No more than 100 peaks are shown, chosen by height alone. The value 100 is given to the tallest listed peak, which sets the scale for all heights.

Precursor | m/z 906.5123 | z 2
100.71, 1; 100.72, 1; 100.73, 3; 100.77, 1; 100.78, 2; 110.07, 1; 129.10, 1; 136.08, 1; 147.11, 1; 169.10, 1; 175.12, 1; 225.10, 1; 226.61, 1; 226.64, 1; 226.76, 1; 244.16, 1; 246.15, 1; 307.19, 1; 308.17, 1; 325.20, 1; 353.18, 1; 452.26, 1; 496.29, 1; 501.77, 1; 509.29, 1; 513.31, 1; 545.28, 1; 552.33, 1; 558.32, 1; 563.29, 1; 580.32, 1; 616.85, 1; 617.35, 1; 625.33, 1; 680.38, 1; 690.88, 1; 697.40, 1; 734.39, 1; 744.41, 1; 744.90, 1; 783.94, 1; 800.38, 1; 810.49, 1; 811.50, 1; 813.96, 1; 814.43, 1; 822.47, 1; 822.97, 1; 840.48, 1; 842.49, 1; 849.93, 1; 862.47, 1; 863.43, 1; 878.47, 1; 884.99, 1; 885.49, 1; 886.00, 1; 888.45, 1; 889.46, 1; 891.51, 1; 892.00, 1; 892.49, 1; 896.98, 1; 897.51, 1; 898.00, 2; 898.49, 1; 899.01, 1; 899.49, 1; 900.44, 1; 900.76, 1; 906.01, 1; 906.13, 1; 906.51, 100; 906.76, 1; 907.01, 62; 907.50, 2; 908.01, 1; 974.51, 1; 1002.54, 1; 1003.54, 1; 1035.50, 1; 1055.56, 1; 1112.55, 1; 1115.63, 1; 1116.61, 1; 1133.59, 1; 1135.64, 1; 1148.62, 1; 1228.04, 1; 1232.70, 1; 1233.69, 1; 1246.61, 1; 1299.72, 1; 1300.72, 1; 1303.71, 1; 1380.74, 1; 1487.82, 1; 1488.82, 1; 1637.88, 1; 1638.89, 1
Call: APRPSAPPVELPSPAVAR
Match confidence: 0.99
Mass error: +2.6 ppm; Matched intensity: 90%; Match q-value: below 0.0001; Protein match: Uncharacterized protein (Amuc_0715, B2UQ17); Taxon: Akkermansia muciniphila; Observed mass: 1811.010 Da; Residues the ladder does not order: A1-P2, P4-S5, P8-E10, P12-S13, P14-A15
What each peak is: 175.12: y1, 246.15: y2, 513.31: y5, 697.40: y7, 810.49: y8, 1135.64: y11, 1232.70: y12, 616.85: y12^2, 1487.82: y15, 744.41: y15^2, 822.47: y16^2, 169.10: b2, 325.20: b3, 509.29: b5, 580.32: b6, 1002.54: b10, 501.77: b10^2, 1115.63: b11, 558.32: b11^2, 1299.72: b13, 734.39: b15^2, 783.94: b16^2, 1637.88: b17, 496.29: y5-NH3, 680.38: y7-NH3, 813.96: y16-NH3^2, 862.47: y17-NH3^2, 307.19: b3-H2O, 308.17: b3-NH3, 563.29: b6-NH3, 897.51: precursor-H2O^2, 898.00: precursor-NH3^2, 906.51: precursor^2, 353.18: int PSAP, 617.35: y12^2 13C, 822.97: y16^2 13C, 907.01: precursor^2 13C, 1003.54: b10 13C, 1233.69: y12 13C, 1300.72: b13 13C, 1488.82: y15 13C, 1638.89: b17 13C

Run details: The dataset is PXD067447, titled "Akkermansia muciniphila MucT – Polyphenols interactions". Species sampled: Akkermansia muciniphila ATCC BAA-835. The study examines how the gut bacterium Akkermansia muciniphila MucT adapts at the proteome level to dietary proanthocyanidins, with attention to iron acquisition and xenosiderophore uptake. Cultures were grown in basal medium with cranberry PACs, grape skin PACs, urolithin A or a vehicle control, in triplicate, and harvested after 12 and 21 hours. Recorded for this sample: strain: MucT (ATCC BAA-835); material: cells; medium: basal medium; treatment: vehicle control; time: 21 h. Digestion enzyme: trypsin. The mass spectrometer used was Orbitrap Exploris 480, with HCD as the fragmentation method.